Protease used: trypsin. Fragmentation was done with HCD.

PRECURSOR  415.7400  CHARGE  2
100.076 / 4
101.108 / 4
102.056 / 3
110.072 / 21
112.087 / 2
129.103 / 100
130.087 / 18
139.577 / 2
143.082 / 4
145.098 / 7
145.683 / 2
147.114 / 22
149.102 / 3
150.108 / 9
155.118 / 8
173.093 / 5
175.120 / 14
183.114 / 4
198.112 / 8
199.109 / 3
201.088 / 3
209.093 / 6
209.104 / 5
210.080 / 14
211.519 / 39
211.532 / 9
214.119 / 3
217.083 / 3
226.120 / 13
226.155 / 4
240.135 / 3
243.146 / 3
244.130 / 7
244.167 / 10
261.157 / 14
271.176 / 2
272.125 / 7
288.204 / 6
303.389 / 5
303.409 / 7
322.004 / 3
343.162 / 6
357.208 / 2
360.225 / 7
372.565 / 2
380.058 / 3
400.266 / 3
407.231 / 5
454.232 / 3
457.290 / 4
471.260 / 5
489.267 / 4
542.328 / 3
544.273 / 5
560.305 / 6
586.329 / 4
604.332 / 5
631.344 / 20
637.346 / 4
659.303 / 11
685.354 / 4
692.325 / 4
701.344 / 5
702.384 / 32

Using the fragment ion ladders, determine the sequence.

The 2+ precursor at m/z 415.7400 corresponds to a neutral mass of 829.465 Da.

The y-ion series, read from the C-terminus, with a start of 19.018 (water plus a proton):
y1 147.114: +128.096 = K
y2 261.157: +114.043 = N
y3 360.225: +99.068 = V
y4 489.267: +129.042 = E
y5 560.305: +71.038 = A
y6 631.344: +71.039 = A
y7 702.384: +71.040 = A
Last y ion to MH+: 128.09 = K

b ladder (N-terminus first), start = proton (1.007):
b(n) 271.176: +270.169 = a gap that this step does not resolve
b(n) 471.260: +200.084 = a mass that would fit A + E
From the last b ion to the whole peptide (MH+ - H2O): 341.20 = a gap that this step does not resolve

Peptide match KAAAEVNK; calc. mass 829.466 Da.

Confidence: 0.90
Fragment annotation:
mz,ion
147.11,y1
261.16,y2
360.23,y3
489.27,y4
560.31,y5
631.34,y6
702.38,y7
271.18,b3
471.26,b5
129.10,y1-H2O
130.09,y1-NH3
243.15,y2-H2O
244.13,y2-NH3
685.35,y7-NH3
183.11,b2-NH3
454.23,b5-NH3
101.11,a1
407.23,precursor-NH3++
214.12,internal AAA
272.13,internal AAE
343.16,internal EVN
102.06,imm(E)